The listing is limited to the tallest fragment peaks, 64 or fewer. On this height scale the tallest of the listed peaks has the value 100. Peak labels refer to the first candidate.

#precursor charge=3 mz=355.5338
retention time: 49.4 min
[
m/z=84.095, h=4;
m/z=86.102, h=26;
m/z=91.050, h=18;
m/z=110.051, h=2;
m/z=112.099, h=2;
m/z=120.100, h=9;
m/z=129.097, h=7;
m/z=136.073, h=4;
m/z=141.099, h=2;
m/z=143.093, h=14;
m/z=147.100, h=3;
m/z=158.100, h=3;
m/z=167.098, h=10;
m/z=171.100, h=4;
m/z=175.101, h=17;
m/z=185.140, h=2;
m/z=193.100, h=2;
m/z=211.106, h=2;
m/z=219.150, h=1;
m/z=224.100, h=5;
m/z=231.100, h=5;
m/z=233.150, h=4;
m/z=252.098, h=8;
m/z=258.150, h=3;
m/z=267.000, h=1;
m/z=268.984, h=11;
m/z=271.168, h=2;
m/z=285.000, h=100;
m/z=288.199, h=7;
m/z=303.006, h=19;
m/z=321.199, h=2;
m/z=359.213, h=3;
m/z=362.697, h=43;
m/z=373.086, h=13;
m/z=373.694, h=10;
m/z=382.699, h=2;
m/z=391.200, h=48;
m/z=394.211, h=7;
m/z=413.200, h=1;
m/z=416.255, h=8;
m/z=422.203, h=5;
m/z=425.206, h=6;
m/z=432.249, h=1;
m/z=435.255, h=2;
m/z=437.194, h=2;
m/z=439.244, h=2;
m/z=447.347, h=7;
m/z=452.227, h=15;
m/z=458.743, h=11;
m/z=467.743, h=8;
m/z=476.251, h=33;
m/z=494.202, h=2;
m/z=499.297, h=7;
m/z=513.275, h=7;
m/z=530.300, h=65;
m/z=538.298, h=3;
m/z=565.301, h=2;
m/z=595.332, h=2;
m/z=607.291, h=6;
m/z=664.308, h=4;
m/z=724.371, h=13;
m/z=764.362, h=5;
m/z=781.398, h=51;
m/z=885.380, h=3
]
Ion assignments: 288.199: y2, 416.255: y3, 530.300: y4, 724.371: y5, 362.697: y5++, 781.398: y6, 391.200: y6++, 476.251: y8++, 271.168: y2-NH3, 513.275: y4-NH3, 764.362: y6-NH3, 467.743: y8-NH3++, 494.202: internal GH(cam)NQ
Sequences that fit:
- LGLGH(cam)NQIR: 0.90
Modified residues: carbamidomethylation on H5
Formula: C45H77N17O13
Intensity explained: 42%
Bonds covered: 6 of 8
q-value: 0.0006
Species: Homo sapiens
Stretches of unproven order: G2-L3, I8-R9

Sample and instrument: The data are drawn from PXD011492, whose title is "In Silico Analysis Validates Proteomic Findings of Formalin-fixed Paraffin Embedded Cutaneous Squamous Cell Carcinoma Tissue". organism=Homo sapiens. Conditions of this sample: material: skin tissue, formalin-fixed paraffin-embedded, laser-capture microdissected; clinical group: cutaneous squamous cell carcinoma tumor. Digest: trypsin. Spectra were acquired on LTQ Orbitrap.